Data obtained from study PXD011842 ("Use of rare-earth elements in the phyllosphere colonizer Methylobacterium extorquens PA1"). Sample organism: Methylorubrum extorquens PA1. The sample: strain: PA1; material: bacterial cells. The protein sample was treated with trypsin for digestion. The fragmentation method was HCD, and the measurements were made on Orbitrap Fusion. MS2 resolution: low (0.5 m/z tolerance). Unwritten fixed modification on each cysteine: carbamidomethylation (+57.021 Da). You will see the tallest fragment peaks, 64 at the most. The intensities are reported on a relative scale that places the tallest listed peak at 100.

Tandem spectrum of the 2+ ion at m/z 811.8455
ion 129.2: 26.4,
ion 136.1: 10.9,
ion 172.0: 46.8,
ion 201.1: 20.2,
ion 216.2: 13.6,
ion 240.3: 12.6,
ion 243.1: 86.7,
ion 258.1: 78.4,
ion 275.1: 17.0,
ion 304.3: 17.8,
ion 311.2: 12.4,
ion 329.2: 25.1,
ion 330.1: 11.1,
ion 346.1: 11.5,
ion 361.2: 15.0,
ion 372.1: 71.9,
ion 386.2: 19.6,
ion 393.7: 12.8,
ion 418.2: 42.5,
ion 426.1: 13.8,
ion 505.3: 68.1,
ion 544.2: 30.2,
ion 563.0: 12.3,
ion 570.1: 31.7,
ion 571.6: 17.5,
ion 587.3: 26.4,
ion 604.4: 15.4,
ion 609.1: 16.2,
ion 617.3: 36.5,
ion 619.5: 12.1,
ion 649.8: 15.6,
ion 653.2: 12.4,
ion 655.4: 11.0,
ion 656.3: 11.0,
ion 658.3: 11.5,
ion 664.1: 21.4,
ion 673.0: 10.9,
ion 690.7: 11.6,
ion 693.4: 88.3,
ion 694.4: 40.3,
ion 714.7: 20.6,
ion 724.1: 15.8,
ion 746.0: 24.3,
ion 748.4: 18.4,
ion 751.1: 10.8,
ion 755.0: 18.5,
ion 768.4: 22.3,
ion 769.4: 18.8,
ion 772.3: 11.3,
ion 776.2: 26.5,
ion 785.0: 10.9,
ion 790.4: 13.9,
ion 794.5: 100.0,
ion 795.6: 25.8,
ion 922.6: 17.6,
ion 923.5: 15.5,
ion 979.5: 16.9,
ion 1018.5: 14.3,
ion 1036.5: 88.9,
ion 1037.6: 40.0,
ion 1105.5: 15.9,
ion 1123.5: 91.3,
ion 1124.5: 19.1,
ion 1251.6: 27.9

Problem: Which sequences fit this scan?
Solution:
1) [Carbamyl]-AGAEQSGGQTGMSGGER (85%)

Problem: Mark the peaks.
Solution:
b2	172.0
b3	243.1
y2	304.3
y3	361.2
b4	372.1
y4	418.2
y5	505.3
b6	587.3
y7	693.4
y7 isotope	694.4
y16++	755.0
y8	794.5
y8 isotope	795.6
y9	922.6
y10	979.5
y11-H2O	1018.5
y11	1036.5
y11 isotope	1037.6
y12-H2O	1105.5
y12	1123.5
y12 isotope	1124.5
y13	1251.6